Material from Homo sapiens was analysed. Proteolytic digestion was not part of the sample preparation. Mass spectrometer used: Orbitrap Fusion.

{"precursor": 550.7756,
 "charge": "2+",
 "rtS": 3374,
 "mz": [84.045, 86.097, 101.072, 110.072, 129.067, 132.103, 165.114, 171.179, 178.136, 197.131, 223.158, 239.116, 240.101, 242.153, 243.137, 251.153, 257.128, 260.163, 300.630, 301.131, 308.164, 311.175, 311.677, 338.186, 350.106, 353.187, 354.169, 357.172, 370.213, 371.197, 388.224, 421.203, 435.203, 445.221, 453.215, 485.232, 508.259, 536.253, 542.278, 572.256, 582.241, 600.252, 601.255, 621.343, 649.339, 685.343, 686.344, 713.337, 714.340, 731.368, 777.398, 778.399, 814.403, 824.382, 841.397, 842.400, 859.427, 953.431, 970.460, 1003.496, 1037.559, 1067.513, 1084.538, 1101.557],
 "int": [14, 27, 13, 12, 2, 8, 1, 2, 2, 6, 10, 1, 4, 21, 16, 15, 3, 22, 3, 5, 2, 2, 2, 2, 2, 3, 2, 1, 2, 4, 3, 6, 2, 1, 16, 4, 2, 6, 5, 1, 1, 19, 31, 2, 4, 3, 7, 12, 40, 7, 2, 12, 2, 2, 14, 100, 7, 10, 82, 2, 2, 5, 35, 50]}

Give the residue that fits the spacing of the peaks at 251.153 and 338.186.
Gap of 87.033 observed, consistent with residue mass 87.032 for serine (S).

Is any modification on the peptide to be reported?
Yes. Modification entry: oxidation on M5.

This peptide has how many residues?
Number of residues: 9.

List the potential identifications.
HLSDM[Oxidation]LQQL
Estimated probability: 0.99
Next best: nothing close

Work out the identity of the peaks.
84.05 is immonium Q-NH3; 86.10 is immonium L/I; 101.07 is immonium Q; 110.07 is immonium H; 132.10 is y1; 223.16 is a2; 242.15 is y2-H2O; 243.14 is y2-NH3; 251.15 is b2; 260.16 is y2; 300.63 is b5++; 338.19 is b3; 350.11 is int(SDM[Oxidation]); 357.17 is b6++; 370.21 is y3-H2O; 371.20 is y3-NH3; 388.22 is y3; 421.20 is b7++; 435.20 is b4-H2O; 453.22 is b4; 485.23 is b8++; 536.25 is b5-CH4SO; 572.26 is a5; 582.24 is b5-H2O; 600.25 is b5; 649.34 is b6-CH4SO; 685.34 is a6; 713.34 is b6; 777.40 is b7-CH4SO; 841.40 is b7

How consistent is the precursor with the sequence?
Theoretical m/z 550.7739; mass error +3.1 ppm.